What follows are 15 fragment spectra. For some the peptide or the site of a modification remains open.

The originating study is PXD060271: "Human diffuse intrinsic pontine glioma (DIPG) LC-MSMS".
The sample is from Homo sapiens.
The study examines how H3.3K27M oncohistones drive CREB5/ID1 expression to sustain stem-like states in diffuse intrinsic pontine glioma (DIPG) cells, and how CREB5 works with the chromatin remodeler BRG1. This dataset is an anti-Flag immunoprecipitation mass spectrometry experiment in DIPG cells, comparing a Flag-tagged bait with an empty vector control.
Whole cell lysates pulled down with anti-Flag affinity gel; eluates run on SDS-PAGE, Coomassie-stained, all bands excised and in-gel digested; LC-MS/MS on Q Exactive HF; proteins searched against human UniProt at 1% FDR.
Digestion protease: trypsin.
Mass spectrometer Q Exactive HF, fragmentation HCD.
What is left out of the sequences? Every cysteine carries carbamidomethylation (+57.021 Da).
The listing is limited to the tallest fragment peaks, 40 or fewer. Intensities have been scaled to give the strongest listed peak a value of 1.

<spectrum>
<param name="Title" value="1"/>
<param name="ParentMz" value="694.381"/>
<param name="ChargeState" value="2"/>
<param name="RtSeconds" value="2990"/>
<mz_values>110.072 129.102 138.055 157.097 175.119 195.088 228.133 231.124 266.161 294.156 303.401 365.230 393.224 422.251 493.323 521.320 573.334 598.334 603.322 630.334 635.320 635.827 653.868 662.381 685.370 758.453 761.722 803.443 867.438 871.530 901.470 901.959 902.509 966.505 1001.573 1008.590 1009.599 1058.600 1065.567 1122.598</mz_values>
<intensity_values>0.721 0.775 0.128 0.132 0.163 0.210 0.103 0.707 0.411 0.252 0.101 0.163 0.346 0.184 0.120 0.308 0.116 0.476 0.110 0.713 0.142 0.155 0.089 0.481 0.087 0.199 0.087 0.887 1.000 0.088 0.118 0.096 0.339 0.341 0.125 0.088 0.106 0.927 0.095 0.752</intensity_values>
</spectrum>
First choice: KHGVVPLATYM(ox)R (firm)
Modifications: oxidation on M11
Cleavages seen: 6 of 11
Protein's organism: Homo sapiens
Fragment annotation:
* 110.07 = immonium H
* 175.12 = y1
* 266.16 = b2
* 294.16 = HGV internal
* 393.22 = HGVV internal
* 422.25 = b4
* 493.32 = a5
* 521.32 = b5
* 598.33 = y11-CH4SO++
* 630.33 = y11++
* 662.38 = prec-CH4SO++
* 685.37 = prec-H2O++
* 803.44 = y7-CH4SO
* 867.44 = y7
* 902.51 = y8-CH4SO
* 966.51 = y8
* 1001.57 = y9-CH4SO
* 1058.60 = y10-CH4SO
* 1065.57 = y9
* 1122.60 = y10

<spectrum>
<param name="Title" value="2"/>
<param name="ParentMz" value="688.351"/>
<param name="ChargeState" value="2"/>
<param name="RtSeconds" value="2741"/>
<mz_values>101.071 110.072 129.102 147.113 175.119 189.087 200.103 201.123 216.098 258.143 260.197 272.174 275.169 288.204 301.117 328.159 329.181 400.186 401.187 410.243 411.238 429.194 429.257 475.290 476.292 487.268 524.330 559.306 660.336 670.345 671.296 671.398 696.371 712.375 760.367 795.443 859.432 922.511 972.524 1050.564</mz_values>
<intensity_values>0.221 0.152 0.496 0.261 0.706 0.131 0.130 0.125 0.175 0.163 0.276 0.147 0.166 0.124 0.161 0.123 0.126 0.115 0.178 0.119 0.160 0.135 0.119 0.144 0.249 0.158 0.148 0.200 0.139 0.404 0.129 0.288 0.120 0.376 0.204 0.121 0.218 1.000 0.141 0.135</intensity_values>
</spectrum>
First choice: TSSQLVTM(ox)HDLK (firm)
Modifications: oxidation on M8
Cleavages seen: 6 of 11
Protein's organism: Homo sapiens
Fragment annotation:
* 101.07 = immonium Q
* 110.07 = immonium H
* 129.10 = y1-H2O
* 147.11 = y1
* 189.09 = b2
* 260.20 = y2
* 696.37 = y6-CH4SO
* 760.37 = y6
* 859.43 = y7
* 972.52 = y8

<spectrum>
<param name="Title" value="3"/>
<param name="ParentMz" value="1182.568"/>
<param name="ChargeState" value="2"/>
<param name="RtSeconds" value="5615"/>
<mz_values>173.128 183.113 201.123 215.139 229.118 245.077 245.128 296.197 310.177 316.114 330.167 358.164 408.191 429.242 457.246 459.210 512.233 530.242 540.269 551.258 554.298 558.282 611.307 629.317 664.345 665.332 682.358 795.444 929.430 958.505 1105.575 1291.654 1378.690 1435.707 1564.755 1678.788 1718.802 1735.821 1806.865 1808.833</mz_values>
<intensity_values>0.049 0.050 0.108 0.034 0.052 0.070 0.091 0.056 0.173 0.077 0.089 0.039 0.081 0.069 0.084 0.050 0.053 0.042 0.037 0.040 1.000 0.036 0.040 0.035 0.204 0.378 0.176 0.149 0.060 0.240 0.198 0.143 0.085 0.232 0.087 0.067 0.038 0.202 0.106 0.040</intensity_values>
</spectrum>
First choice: VTLDEAGNEGSWFYIQPFYK (firm)
Modifications: none
Cleavages seen: 16 of 19
Protein's organism: Homo sapiens
Fragment annotation:
* 173.13 = a2
* 183.11 = b2-H2O
* 201.12 = b2
* 215.14 = TL internal
* 229.12 = LD internal
* 245.08 = DE internal
* 245.13 = PF internal
* 296.20 = b3-H2O
* 310.18 = y2
* 316.11 = DEA internal
* 330.17 = TLD internal
* 358.16 = LDE internal
* 408.19 = PFY internal
* 429.24 = b4
* 457.25 = y3
* 459.21 = TLDE internal
* 540.27 = b5-H2O
* 554.30 = y4
* 558.28 = b5
* 611.31 = b6-H2O
* 629.32 = b6
* 665.33 = y5-NH3
* 682.36 = y5
* 795.44 = y6
* 929.43 = b9
* 958.51 = y7
* 1105.58 = y8
* 1291.65 = y9
* 1378.69 = y10
* 1435.71 = y11
* 1564.76 = y12
* 1678.79 = y13
* 1718.80 = y14-NH3
* 1735.82 = y14
* 1806.87 = y15

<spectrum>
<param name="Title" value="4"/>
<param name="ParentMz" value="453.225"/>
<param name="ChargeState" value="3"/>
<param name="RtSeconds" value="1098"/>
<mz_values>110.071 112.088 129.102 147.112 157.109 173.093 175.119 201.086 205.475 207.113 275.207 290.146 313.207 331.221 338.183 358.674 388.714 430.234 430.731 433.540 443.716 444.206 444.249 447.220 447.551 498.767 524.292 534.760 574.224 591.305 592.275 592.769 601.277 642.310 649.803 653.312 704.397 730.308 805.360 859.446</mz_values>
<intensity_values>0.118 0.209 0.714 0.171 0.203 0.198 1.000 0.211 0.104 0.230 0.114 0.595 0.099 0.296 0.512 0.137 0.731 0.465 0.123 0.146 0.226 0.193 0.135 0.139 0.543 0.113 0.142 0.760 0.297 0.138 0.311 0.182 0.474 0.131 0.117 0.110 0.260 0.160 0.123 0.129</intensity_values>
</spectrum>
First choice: RPGAAASGERDDR (good)
Modifications: none
Cleavages seen: 4 of 12
Protein's organism: Homo sapiens
Fragment annotation:
* 112.09 = immonium R-NH3
* 157.11 = y1-H2O
* 175.12 = y1
* 290.15 = y2
* 444.21 = y8-H2O++
* 447.22 = prec-H2O+++
* 447.55 = prec-NH3+++
* 524.29 = b6
* 534.76 = b11++
* 592.28 = b12++
* 592.77 = y12-NH3++
* 601.28 = y12++
* 730.31 = y6-NH3

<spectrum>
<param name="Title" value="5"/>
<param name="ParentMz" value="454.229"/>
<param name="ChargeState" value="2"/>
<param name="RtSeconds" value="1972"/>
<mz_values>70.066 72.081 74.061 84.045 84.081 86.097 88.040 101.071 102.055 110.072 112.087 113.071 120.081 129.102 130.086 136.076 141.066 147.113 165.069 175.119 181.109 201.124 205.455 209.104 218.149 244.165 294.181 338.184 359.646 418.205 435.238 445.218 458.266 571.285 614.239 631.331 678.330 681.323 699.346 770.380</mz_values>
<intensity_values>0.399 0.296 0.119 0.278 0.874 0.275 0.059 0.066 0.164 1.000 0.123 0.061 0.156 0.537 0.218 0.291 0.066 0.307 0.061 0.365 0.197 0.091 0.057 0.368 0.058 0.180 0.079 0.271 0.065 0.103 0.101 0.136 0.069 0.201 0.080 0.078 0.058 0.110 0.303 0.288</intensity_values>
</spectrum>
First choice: HATYPYR (firm)
Modifications: none
Cleavages seen: 5 of 6
Protein's organism: Homo sapiens
Fragment annotation:
* 70.07 = immonium P
* 74.06 = immonium T
* 110.07 = immonium H
* 112.09 = immonium R-NH3
* 136.08 = immonium Y
* 175.12 = y1
* 181.11 = a2
* 209.10 = b2
* 338.18 = y2
* 418.21 = y3-NH3
* 435.24 = y3
* 445.22 = prec-H2O++
* 699.35 = y5
* 770.38 = y6

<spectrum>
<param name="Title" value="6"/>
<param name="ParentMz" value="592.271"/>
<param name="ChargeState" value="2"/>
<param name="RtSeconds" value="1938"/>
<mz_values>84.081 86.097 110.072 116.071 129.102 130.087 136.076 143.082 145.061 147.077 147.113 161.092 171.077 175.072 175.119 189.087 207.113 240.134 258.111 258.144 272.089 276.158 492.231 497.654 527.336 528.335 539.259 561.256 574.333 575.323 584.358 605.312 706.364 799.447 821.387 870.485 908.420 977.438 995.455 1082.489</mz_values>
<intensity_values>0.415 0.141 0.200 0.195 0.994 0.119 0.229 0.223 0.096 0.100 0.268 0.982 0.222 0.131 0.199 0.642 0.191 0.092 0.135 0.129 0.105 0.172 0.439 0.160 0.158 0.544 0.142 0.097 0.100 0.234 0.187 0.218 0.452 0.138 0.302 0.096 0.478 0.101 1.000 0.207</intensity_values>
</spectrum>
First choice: TSSSDTLSEEK (firm)
Modifications: none
Cleavages seen: 9 of 10
Protein's organism: Homo sapiens
Fragment annotation:
* 84.08 = immonium K-NH3
* 86.10 = immonium L/I
* 129.10 = y1-H2O
* 130.09 = y1-NH3
* 147.08 = SS-CO internal
* 147.11 = y1
* 161.09 = a2
* 171.08 = b2-H2O
* 175.07 = SS internal
* 189.09 = b2
* 258.11 = b3-H2O
* 258.14 = y2-H2O
* 276.16 = y2
* 492.23 = y4
* 605.31 = y5
* 706.36 = y6
* 821.39 = y7
* 908.42 = y8
* 977.44 = y9-H2O
* 995.46 = y9
* 1082.49 = y10

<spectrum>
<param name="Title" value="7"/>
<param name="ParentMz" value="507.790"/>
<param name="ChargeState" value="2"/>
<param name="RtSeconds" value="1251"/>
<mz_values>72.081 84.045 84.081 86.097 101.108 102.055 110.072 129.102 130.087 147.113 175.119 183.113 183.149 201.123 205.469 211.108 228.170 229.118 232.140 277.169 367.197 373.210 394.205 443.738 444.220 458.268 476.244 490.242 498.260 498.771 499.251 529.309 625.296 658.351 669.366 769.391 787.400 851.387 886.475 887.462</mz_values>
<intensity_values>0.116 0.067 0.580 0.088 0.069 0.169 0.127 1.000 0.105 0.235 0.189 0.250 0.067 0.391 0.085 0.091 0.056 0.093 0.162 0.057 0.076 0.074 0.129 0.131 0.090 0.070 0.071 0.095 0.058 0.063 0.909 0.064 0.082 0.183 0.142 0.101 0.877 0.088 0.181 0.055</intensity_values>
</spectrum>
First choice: KVSSLHTSR (good)
Modifications: none
Cleavages seen: 3 of 8
Protein's organism: Homo sapiens
Fragment annotation:
* 72.08 = immonium V
* 84.08 = immonium K-NH3
* 86.10 = immonium L/I
* 101.11 = a1
* 110.07 = immonium H
* 175.12 = y1
* 228.17 = b2
* 394.21 = y7++
* 443.74 = y8++
* 769.39 = y7-H2O
* 787.40 = y7
* 886.48 = y8

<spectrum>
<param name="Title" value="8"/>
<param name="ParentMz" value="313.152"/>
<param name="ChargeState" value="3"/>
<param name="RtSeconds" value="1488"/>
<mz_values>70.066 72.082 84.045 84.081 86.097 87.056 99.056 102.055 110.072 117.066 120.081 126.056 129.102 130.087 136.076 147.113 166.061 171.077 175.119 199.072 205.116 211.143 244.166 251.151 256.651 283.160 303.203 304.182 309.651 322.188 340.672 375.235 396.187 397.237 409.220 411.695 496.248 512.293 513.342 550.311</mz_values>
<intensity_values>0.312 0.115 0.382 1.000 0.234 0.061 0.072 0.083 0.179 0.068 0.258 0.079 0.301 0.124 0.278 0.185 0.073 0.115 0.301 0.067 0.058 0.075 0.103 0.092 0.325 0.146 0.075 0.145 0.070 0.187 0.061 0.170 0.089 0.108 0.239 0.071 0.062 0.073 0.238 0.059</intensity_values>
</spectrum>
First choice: QEDFRDK (good)
Modifications: none
Cleavages seen: 3 of 6
Protein's organism: Homo sapiens
Fragment annotation:
* 84.05 = immonium E-H2O
* 84.08 = immonium K-NH3
* 102.06 = immonium E
* 120.08 = immonium F
* 129.10 = y1-H2O
* 130.09 = y1-NH3
* 147.11 = y1
* 283.16 = y4++
* 340.67 = y5++
* 396.19 = y6-H2O++

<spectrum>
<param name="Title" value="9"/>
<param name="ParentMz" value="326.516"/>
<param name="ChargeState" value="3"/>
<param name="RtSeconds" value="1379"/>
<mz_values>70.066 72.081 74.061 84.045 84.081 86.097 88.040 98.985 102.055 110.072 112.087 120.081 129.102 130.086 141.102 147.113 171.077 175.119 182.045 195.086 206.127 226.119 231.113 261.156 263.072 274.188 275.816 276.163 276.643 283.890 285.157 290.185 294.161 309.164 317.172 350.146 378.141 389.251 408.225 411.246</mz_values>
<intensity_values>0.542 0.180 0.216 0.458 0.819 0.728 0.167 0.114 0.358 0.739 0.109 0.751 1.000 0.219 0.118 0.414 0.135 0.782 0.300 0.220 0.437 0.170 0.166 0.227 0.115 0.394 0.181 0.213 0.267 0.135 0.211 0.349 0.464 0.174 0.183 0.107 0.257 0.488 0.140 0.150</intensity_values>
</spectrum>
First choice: SSHLIQHR (tentative)
Fragment annotation:
* 84.05 = immonium Q-NH3
* 86.10 = immonium L/I
* 110.07 = immonium H
* 112.09 = immonium R-NH3
* 175.12 = y1

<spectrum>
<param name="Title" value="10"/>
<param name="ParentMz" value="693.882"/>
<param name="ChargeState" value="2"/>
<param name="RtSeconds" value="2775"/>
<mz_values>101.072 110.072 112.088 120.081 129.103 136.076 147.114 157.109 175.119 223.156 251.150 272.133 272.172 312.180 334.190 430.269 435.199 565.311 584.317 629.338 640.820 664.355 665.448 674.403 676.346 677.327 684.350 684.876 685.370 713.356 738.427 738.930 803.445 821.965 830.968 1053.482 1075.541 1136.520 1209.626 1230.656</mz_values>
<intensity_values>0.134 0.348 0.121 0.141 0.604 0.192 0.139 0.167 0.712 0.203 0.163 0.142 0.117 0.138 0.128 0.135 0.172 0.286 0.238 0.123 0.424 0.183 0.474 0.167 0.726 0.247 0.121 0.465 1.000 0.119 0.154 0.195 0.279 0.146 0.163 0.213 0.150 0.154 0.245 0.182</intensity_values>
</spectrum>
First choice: RPSKDEPLFAAR (good)
Modifications: none
Cleavages seen: 4 of 11
Protein's organism: Homo sapiens
Fragment annotation:
* 112.09 = immonium R-NH3
* 120.08 = immonium F
* 157.11 = y1-H2O
* 175.12 = y1
* 584.32 = b5
* 674.40 = y6
* 684.88 = prec-H2O++
* 685.37 = prec-NH3++
* 713.36 = b6
* 803.45 = y7
* 1230.66 = y11

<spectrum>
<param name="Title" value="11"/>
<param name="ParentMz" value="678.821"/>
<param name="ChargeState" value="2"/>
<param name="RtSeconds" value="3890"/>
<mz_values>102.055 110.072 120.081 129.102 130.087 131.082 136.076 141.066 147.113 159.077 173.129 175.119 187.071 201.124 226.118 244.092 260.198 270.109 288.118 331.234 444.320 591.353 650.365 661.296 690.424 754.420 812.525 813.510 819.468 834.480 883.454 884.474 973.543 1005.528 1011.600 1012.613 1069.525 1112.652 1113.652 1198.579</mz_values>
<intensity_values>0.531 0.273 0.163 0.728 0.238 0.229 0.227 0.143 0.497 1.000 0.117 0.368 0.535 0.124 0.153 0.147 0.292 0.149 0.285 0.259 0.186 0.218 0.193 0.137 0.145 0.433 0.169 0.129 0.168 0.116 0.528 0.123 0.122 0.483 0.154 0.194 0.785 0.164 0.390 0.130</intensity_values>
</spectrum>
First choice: TGEGEEYM(ox)LALK (firm)
Modifications: oxidation on M8
Cleavages seen: 9 of 11
Protein's organism: Homo sapiens
Fragment annotation:
* 102.06 = immonium E
* 129.10 = y1-H2O
* 130.09 = y1-NH3
* 131.08 = a2
* 136.08 = immonium Y
* 141.07 = b2-H2O
* 147.11 = y1
* 159.08 = b2
* 187.07 = GE internal
* 244.09 = GEG internal
* 260.20 = y2
* 270.11 = b3-H2O
* 288.12 = b3
* 331.23 = y3
* 444.32 = y4
* 591.35 = y5
* 690.42 = y6-CH4SO
* 754.42 = y6
* 819.47 = y7-CH4SO
* 883.45 = y7
* 1005.53 = y9-CH4SO
* 1069.53 = y9
* 1198.58 = y10

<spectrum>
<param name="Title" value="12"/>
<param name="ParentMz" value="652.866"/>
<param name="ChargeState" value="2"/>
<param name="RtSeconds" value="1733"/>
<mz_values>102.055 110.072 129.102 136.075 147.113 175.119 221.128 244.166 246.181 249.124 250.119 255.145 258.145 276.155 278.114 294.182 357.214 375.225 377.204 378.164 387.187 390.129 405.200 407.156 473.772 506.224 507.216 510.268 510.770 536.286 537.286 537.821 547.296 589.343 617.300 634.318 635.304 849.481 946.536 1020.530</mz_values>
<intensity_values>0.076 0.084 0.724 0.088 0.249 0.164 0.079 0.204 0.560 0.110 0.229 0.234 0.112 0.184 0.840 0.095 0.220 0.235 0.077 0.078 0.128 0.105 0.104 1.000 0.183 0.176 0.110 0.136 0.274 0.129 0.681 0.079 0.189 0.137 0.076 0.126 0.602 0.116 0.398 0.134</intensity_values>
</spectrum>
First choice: TEKPPPEPGKPK (good)
Modifications: none
Cleavages seen: 5 of 11
Protein's organism: Homo sapiens
Fragment annotation:
* 102.06 = immonium E
* 129.10 = y1-H2O
* 147.11 = y1
* 244.17 = y2
* 473.77 = y9++
* 537.82 = y10++
* 849.48 = y8
* 946.54 = y9

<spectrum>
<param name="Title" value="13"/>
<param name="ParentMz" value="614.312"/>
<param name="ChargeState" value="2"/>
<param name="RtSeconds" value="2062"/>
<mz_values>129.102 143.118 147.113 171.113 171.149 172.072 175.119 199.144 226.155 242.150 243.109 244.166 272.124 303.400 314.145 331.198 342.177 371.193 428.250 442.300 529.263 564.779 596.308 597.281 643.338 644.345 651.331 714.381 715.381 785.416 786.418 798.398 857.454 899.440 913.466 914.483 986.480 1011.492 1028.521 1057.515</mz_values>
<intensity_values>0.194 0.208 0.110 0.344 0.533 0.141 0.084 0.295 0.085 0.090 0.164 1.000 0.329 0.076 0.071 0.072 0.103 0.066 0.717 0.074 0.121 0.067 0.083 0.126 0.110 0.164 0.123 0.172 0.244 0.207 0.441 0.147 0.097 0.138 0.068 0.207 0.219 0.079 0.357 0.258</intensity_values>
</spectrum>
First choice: VAASTFSSDSKK (firm)
Modifications: none
Cleavages seen: 7 of 11
Protein's organism: Homo sapiens
Fragment annotation:
* 129.10 = y1-H2O
* 143.12 = a2
* 147.11 = y1
* 171.11 = b2
* 242.15 = b3
* 529.26 = y10++
* 564.78 = y11++
* 651.33 = y6
* 798.40 = y7
* 899.44 = y8
* 986.48 = y9
* 1057.52 = y10

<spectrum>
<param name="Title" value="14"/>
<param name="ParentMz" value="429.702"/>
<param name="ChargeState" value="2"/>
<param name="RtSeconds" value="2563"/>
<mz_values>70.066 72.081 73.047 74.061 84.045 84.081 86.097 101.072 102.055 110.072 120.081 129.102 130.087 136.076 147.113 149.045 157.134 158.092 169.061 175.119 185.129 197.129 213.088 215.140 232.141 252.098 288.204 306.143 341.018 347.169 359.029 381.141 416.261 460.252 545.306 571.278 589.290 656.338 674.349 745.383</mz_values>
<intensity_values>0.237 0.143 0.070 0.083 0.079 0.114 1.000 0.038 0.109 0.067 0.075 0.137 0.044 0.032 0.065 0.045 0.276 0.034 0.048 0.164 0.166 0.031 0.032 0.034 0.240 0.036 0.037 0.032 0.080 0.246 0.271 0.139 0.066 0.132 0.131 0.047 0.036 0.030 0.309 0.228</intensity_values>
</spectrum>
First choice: (pyro)-QGTEIDGR (firm)
Modifications: cyclisation to pyroglutamate on the N-terminus
Cleavages seen: 6 of 7
Protein's organism: Homo sapiens
Fragment annotation:
* 74.06 = immonium T
* 84.05 = a1
* 86.10 = immonium L/I
* 101.07 = immonium Q
* 102.06 = immonium E
* 158.09 = y1-NH3
* 169.06 = b2
* 175.12 = y1
* 232.14 = y2
* 252.10 = b3-H2O
* 347.17 = y3
* 381.14 = b4-H2O
* 460.25 = y4
* 571.28 = y5-H2O
* 589.29 = y5

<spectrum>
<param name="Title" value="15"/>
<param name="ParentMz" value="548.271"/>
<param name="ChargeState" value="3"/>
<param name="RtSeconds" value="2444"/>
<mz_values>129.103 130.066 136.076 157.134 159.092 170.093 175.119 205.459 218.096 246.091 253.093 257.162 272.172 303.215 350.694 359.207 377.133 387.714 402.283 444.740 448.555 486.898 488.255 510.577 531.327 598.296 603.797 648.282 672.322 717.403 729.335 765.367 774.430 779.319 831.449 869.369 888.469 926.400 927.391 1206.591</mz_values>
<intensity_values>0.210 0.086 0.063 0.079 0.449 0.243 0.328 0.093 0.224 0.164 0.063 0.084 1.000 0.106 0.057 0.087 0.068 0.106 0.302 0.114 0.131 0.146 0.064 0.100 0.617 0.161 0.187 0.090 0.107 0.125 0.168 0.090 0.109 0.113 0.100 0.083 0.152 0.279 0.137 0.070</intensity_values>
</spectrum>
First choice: LADHGSSSGGGWEVKR (firm)
Modifications: none
Cleavages seen: 13 of 15
Protein's organism: Homo sapiens
Fragment annotation:
* 157.13 = a2
* 159.09 = immonium W
* 175.12 = y1
* 253.09 = DH internal
* 257.16 = y4-H2O++
* 303.22 = y2
* 350.69 = y5-NH3++
* 359.21 = y5++
* 387.71 = y6++
* 402.28 = y3
* 444.74 = y8++
* 448.56 = y13+++
* 486.90 = y14+++
* 488.26 = y9++
* 510.58 = y15+++
* 531.33 = y4
* 603.80 = y12++
* 672.32 = y13++
* 717.40 = y5
* 765.37 = y15++
* 774.43 = y6
* 831.45 = y7
* 869.37 = b10
* 888.47 = y8
* 926.40 = b11
* 1206.59 = y12